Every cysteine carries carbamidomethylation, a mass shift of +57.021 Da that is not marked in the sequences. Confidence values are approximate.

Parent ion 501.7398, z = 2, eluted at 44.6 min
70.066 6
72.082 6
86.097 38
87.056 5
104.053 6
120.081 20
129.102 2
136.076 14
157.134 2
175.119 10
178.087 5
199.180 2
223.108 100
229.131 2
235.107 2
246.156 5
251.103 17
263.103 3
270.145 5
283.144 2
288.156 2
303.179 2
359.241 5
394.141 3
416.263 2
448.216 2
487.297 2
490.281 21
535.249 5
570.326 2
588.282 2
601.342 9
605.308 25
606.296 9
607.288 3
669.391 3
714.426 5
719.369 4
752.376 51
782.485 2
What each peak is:
ion	m/z
y(1) +R	175.119
y(2) +A	246.156
y(3) +I	359.241
y(4) +M	490.281
y(5) +D	605.308
y(6) +F	752.376
b(2) +SY	251.103
y(2)-NH3	229.131
y(5)-NH3	588.282
a(2)	223.108
FD-CO internal	235.107
FD internal	263.103
FDM internal	394.141
L/I immonium	86.097
M immonium	104.053
F immonium	120.081
Y immonium	136.076
Possible sequences:
1. SYFDMIAR, 0.99
PTMs: none; Formula: C45H67N11O13S; Precursor error: +1.0 ppm; Cleavages seen: 6 of 7; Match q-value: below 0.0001; Protein: FMN-dependent NADH:quinone oxidoreductase (azoR, Q7N511); Protein's organism: Photorhabdus laumondii; Precursor neutral mass: 1001.465 Da; Stretches of unproven order: S1-Y2
Probably co-isolated: DKNIVVILASSGER (3+, m/z 500.95): y(4) 448.216, y(5) 535.249, b(5) 570.326, b(6) 669.391, y(7) 719.369, b(7) 782.485

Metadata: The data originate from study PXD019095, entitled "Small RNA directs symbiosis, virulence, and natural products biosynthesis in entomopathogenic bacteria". Sample from Photorhabdus laumondii. Cell pellets lysed in deoxycholate buffer, reduced with TCEP, alkylated with chloroacetamide, trypsin digested, desalted on C18 spin columns; nanoLC C18 30 min gradient on Q Exactive Plus, label-free quantification. Cleaved with trypsin.